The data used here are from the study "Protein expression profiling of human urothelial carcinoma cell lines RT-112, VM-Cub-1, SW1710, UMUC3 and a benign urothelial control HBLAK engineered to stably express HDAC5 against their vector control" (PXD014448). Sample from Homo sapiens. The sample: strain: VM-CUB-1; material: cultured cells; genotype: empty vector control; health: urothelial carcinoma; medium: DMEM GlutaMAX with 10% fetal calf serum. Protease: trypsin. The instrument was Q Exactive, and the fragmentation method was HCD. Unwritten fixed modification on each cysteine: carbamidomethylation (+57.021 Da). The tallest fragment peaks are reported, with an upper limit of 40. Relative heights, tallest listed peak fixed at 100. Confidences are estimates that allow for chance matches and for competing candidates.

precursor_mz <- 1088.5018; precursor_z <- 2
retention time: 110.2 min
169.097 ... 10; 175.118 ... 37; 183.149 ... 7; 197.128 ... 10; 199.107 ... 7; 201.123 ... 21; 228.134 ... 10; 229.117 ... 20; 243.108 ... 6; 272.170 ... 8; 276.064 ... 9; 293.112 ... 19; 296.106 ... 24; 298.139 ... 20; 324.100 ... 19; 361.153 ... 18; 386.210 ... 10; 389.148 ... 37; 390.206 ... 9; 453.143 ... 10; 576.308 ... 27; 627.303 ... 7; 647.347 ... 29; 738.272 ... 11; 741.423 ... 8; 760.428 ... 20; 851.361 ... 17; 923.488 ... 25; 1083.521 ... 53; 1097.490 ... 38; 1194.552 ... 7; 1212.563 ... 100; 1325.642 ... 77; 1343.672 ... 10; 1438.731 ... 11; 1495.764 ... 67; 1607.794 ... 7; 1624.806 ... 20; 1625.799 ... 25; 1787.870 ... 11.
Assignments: 175.118 = y1 +R, 576.308 = y5, 647.347 = y6 +A, 760.428 = y7 +L, 923.488 = y8 +Y, 1083.521 = y9 +C, 1212.563 = y10 +E, 1325.642 = y11 +I, 1438.731 = y12 +L, 1495.764 = y13 +G, 1624.806 = y14 +E, 1787.870 = y15 +Y, 229.117 = b2 +LD, 389.148 = b3 +C, 738.272 = b6 +YEG, 851.361 = b7 +L, 1194.552 = y10-H2O, 1607.794 = y14-NH3, 201.123 = a2, 361.153 = a3, 276.064 = internal-DC, 293.112 = internal-YE, 296.106 = internal-CY-CO, 324.100 = internal-CY, 453.143 = internal-CYE, 1625.799 = y14 iso1
Leading candidate: LDCYEGLIECYLASNSIR
Assignment confidence: 99%
Lower-ranked matches: none
Mods: only the fixed ones
Elemental formula: C93H146N24O32S2
Calculated monoisotopic mass: 2174.9976 Da
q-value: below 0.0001
Organism: Homo sapiens
Residues whose order the peaks leave open: L1-D2, S14-I17